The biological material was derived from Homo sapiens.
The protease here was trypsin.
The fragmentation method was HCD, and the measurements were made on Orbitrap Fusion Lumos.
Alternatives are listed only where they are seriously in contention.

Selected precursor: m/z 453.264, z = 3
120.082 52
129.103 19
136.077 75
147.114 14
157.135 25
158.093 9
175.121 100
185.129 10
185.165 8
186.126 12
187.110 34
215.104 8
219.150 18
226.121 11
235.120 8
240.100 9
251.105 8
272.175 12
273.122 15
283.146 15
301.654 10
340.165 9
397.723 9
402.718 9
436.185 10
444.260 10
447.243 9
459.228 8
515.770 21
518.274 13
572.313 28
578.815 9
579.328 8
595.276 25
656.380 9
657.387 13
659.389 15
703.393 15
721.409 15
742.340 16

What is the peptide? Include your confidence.
ALQASALK[Carbamidomethyl]AWGGK
Confidence in the match: 0.90

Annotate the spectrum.
147.114: y1, 447.243: y4, 518.274: y5, 703.393: y6, 444.260: y8 2+, 185.129: b2, 129.103: y1-H2O, 186.126: y2-H2O, 187.110: y2-NH3, 578.815: y11-NH3 2+, 157.135: a2

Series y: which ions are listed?
y1, y4, y5, y6 and y8.